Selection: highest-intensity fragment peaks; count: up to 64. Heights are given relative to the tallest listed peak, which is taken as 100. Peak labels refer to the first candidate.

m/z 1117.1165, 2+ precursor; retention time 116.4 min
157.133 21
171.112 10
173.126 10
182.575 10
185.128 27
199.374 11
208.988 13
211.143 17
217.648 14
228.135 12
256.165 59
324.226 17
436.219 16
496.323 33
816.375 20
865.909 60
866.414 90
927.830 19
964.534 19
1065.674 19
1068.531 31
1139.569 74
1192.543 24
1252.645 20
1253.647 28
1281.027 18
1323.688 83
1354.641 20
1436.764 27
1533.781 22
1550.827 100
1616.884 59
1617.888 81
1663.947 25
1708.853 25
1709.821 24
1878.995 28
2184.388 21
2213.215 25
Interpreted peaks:
ion	m/z
y4	496.323
y9	1068.531
y10	1139.569
y11	1252.645
y12	1323.688
y13	1436.764
y14	1550.827
y17	1878.995
b2	185.128
b3	256.165
y14-NH3	1533.781
a2	157.133
internal-AV	171.112
internal-NI	228.135
y11 iso1	1253.647
ID: ALAVTNINLAIANDEVDHLVK (confidence 99%)
Modified residues: none; Bonds covered: 10 of 20; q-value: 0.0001

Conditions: The sample material stems from Mytilus edulis. Conditions of this sample: material: digestive gland mitochondria; extract: phosphoprotein enrichment; treatment: hypoxia-reoxygenation (10 min anoxia, 15 min reoxygenation). The proteins were cleaved with trypsin. The data come from Q Exactive.